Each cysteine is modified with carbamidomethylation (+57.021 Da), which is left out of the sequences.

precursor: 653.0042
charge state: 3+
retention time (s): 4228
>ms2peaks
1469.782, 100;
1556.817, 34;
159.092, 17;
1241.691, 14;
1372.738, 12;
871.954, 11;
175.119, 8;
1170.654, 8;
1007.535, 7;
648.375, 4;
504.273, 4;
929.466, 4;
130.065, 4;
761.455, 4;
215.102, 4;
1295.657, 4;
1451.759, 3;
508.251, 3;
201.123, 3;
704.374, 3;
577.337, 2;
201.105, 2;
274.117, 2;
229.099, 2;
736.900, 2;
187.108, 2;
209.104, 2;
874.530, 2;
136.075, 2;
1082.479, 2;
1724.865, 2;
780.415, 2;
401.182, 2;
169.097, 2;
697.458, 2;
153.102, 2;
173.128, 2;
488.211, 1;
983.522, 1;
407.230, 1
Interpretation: VDWSPMAGITGTRPVVDR - 90%
Molecular formula: C85H137N25O26S | Calculated mass: 1955.9887 Da | Matched intensity: 80% | Bonds covered: 8 of 17 | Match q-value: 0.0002 | From protein: Tektin (Tektin-A, Q9V3M9) | Protein positions: 164-181 | Organism: Drosophila melanogaster | Order taken from the database: G8-D17
Annotation: [(175.12, "y1"), (1170.65, "y11"), (1241.69, "y12"), (1372.74, "y13"), (1469.78, "y14"), (1556.82, "y15"), (871.95, "y16²⁺"), (929.47, "y17²⁺"), (215.10, "b2"), (401.18, "b3"), (488.21, "b4"), (983.52, "y9-NH3"), (1451.76, "y14-H2O"), (187.11, "a2"), (201.11, "internal PM-CO"), (229.10, "internal PM"), (274.12, "internal WS"), (159.09, "imm W")]

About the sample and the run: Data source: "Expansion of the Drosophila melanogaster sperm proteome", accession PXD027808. Species of origin: Drosophila melanogaster. Sample details: strain: w1118; material: sperm from seminal vesicles; time: 7 days old; medium: cornmeal medium. The proteins had been digested by trypsin. Acquired on Q Exactive.